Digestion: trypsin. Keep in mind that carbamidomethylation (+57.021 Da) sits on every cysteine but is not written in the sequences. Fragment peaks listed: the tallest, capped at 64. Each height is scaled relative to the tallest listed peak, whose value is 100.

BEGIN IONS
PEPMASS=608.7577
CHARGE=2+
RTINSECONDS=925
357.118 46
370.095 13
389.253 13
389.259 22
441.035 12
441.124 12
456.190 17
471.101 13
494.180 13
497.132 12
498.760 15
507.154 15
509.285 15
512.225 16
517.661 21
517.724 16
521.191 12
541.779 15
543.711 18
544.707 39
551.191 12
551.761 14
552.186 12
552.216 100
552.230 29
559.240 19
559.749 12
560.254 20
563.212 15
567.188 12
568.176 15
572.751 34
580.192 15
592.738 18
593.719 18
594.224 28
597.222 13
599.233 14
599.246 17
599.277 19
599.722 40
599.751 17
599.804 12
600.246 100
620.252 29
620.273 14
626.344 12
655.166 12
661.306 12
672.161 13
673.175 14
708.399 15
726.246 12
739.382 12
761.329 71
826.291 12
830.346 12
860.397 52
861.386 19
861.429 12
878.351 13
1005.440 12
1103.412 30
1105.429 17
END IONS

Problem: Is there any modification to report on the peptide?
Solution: Yes. What should be reported: phosphorylation on Y2 and phosphorylation on Y4.

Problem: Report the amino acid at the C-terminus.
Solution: K, that is, lysine.

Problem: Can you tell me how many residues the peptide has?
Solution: It has 8 residues.

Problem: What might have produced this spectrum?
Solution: IY(ph)VY(ph)ENKK (prob. 98%)

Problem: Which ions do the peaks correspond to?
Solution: 552.216 (y7 2+) | 600.246 (precursor-NH3 2+) | 761.329 (y5) | 860.397 (y6) | 357.118 (b2) | 1103.412 (y7) | 543.711 (y7-NH3 2+) | 456.190 (b3) | 599.751 (precursor-H2O 2+) | 389.253 (y3)